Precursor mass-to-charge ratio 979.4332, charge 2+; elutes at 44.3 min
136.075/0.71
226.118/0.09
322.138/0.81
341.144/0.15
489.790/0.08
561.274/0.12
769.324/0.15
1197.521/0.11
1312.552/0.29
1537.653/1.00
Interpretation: TGYVPQDYTEQDWEAR
Probability correct: 90%
Modified residues: none
Chemical formula: C86H120N22O31
Precursor mass error: +1.5 ppm
Explained intensity: 98%
Bond coverage: 5 of 15
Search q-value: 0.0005
Measured neutral mass: 1956.852 Da
Peak identities: y4 561.27; y9 1197.52; y10 1312.55; y12 1537.65; y12(2+) 769.32; b3 322.14; internal PQ 226.12; internal PQD 341.14; imm. Y 136.08

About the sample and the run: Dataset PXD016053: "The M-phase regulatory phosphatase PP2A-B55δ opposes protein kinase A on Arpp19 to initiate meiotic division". The biological material was derived from Xenopus laevis. Proteins were cut into peptides with trypsin. Acquisition was done on Q Exactive Plus.